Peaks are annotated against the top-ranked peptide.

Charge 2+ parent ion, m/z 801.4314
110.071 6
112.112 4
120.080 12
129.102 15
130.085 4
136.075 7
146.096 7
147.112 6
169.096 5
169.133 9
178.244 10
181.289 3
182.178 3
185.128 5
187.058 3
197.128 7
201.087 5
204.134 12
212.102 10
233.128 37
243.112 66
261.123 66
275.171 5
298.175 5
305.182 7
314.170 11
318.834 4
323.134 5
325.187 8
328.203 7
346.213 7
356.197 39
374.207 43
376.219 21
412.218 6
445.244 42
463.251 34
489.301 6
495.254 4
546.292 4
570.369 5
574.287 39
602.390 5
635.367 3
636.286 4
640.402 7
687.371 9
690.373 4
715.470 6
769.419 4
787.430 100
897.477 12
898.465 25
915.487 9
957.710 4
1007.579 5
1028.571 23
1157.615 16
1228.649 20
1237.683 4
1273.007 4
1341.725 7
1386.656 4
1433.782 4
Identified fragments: 147.11 [y1 +K] | 204.13 [y2 +G] | 275.17 [y3 +A] | 376.22 [y4 +T] | 463.25 [y5 +S] | 690.37 [y7 +NI] | 787.43 [y8 +P] | 915.49 [y9 +Q] | 1028.57 [y10 +L] | 1157.62 [y11 +E] | 1228.65 [y12 +A] | 1341.73 [y13 +I] | 261.12 [b2 +(+26)-FS] | 374.21 [b3 +I] | 445.24 [b4 +A] | 574.29 [b5 +E] | 687.37 [b6 +L] | 129.10 [y1-18] | 130.09 [y1-17] | 769.42 [y8-18] | 897.48 [y9-18] | 898.47 [y9-17] | 243.11 [b2-18] | 356.20 [b3-18] | 146.10 [a1] | 233.13 [a2] | 346.21 [a3] | 546.29 [a5] | 185.13 [internal IA] | 201.09 [internal AE] | 212.10 [internal PN] | 314.17 [internal IAE] | 325.19 [internal PNI] | 412.22 [internal PNIS] | 120.08 [immonium F]
Likeliest peptide: (+26)-FSIAELQPNISTAGK
Match probability: 90%
PTMs: an acetaldehyde adduct on the N-terminus; Error: +1.4 ppm; Explained intensity: 83%; Backbone bonds with an ion: 12 of 14; Stretches of unproven order: F1-S2, N9-I10

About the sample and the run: The sample under study is from Prevotella intermedia ATCC 25611 = DSM 20706. Experimental condition: strain: ATCC 25611; medium: brain-heart infusion and tryptic soy broth with hemin, vitamin K and cysteine; time: 24 h growth. Proteolysis: trypsin. The instrument was Orbitrap Fusion Lumos.